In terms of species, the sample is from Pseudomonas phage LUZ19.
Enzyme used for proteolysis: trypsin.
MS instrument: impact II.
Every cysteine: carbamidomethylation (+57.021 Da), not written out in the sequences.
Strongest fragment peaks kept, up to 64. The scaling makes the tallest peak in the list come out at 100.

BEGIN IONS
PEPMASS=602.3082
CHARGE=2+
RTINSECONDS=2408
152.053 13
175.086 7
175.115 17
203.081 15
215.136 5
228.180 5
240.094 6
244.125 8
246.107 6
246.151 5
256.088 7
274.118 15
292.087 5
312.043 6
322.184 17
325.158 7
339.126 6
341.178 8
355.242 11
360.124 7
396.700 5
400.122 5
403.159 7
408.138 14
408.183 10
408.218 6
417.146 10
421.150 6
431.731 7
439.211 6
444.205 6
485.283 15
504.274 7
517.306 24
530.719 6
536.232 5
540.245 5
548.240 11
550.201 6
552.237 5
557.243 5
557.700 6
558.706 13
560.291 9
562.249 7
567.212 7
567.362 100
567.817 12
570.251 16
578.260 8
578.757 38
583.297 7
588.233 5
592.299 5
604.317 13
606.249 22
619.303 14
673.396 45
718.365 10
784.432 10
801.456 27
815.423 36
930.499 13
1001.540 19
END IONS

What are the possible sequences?
AMAEQGVGLTAR 0.99

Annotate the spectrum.
175.12	y1
246.15	y2
517.31	y5
673.40	y7
801.46	y8
930.50	y9
1001.54	y10
203.08	b2
274.12	b3
403.16	b4
588.23	b6
784.43	y8-NH3
175.09	a2

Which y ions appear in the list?
y1, y2, y5, y7, y8, y9 and y10.

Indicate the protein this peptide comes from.
Internal virion protein (gp37, A9J7C5), residues 665 to 676.